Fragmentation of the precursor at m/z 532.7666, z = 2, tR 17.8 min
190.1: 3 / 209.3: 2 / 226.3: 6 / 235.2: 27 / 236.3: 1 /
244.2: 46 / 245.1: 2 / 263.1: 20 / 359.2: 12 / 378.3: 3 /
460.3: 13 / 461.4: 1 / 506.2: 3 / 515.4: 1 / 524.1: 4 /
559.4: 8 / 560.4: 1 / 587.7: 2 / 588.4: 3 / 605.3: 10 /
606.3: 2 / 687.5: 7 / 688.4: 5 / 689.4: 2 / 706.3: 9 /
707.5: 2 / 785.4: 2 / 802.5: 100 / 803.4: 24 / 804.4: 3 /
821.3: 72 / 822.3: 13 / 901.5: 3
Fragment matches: y(2)-H2O at 226.3 | a(2) at 235.2 | y(2) at 244.2 | b(2) at 263.1 | y(3) at 359.2 | b(3) at 378.3 | y(4) at 460.3 | y(4) iso1 at 461.4 | b(4) at 506.2 | y(5) at 559.4 | y(5) iso1 at 560.4 | b(5)-NH3 at 588.4 | b(5) at 605.3 | b(5) iso1 at 606.3 | y(6) at 687.5 | b(6) at 706.3 | b(6) iso1 at 707.5 | y(7)-NH3 at 785.4 | y(7) at 802.5 | b(7) at 821.3 | b(7) iso1 at 822.3
Suggested sequence: YVDQVTDPK
Match confidence: firm
Modifications: none; Formula: C47H73N11O17; Theoretical neutral mass: 1063.5186 Da; Precursor error: +0.1 ppm; Explained intensity: 87%; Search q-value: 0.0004; Order not fixed by the main ion series: Y1-V2, P8-K9

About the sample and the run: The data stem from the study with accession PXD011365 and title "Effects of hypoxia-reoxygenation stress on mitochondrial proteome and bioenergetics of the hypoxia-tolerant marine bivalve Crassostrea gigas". The sample was sourced from Magallana gigas. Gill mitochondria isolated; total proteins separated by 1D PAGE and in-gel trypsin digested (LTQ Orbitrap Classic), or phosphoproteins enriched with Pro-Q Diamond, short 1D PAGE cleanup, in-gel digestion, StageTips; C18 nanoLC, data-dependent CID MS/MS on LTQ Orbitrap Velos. The sample: material: gill mitochondria. Digestion: trypsin. Note that fragmentation was by CID. Low-resolution MS/MS; allow 0.5 m/z on fragment masses.